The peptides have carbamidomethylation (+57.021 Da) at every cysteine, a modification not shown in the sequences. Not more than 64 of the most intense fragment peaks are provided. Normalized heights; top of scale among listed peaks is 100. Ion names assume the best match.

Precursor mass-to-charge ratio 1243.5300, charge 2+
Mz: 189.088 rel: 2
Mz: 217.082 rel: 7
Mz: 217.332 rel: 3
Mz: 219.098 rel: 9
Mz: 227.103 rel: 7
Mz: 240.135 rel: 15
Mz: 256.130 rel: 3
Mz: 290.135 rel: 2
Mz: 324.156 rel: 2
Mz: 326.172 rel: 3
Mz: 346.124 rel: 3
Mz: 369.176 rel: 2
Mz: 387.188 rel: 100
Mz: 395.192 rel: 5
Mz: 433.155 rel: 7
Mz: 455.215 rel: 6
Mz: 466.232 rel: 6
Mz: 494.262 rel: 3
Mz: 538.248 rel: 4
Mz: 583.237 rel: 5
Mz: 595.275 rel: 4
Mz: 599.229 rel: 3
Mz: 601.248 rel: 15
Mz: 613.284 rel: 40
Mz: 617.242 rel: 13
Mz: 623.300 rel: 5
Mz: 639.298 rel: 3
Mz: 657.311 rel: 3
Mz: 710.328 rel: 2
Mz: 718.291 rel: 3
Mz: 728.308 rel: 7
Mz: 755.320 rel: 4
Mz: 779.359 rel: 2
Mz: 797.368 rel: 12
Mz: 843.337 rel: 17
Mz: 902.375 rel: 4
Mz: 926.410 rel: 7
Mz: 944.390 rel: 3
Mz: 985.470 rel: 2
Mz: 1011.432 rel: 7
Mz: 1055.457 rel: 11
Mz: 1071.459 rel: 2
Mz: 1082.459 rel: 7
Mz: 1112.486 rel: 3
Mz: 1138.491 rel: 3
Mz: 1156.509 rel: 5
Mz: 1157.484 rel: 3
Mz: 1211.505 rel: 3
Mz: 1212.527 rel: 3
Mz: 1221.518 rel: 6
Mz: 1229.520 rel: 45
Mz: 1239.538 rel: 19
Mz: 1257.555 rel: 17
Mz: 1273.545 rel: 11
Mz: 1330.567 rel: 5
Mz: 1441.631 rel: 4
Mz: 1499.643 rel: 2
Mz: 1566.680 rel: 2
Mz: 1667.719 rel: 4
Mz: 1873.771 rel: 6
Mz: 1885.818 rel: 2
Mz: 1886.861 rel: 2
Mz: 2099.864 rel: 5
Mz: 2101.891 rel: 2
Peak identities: 189.09 -> a2, 217.08 -> b2, 219.10 -> y2, 227.10 -> internal PE, 240.14 -> internal PAA, 256.13 -> internal SPA, 290.14 -> y3, 324.16 -> internal PEP, 326.17 -> internal PVE, 346.12 -> b3, 369.18 -> y4-H2O, 387.19 -> y4, 395.19 -> internal PEPA, 433.16 -> b4, 455.22 -> internal PVEE, 466.23 -> internal PEPAA, 494.26 -> internal PAPVE, 583.24 -> b6-H2O, 595.28 -> y6-H2O, 601.25 -> b6, 613.28 -> y6, 617.24 -> internal PTESSD, 623.30 -> internal PAPVEE, 657.31 -> internal PVEETT, 728.31 -> y7, 779.36 -> b8-H2O, 797.37 -> b8, 902.38 -> y9, 926.41 -> b9, 1055.46 -> b10, 1138.49 -> b11-H2O, 1156.51 -> b11, 1211.51 -> y12-H2O, 1229.52 -> y12, 1239.54 -> b12-H2O, 1257.56 -> b12, 1330.57 -> y13, 1566.68 -> b15-H2O, 1873.77 -> b18, 1885.82 -> y18, 2099.86 -> b20
Possible sequences: {"SEESPAPVEETTPTESSDPEPAAE": "confident"}
Modifications: none
Elemental formula: C102H156N24O48
Share of listed intensity explained: 81%
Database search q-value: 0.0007
Species: Danio rerio
Residues the ladder does not order: S1-E2, P5-A6, P7-V8, P13-E15, P19-E20, A23-E24

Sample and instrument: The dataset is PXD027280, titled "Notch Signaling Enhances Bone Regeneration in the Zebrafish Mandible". Source organism: Danio rerio. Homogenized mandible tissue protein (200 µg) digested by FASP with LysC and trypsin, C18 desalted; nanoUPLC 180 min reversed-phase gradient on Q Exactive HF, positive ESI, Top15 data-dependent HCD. Experimental condition: material: regenerating mandible tissue. The digestion used trypsin. MS/MS acquired on Q Exactive HF. These are deconvoluted peaks, so an ion of higher charge, the precursor included, can appear at its 1+ m/z.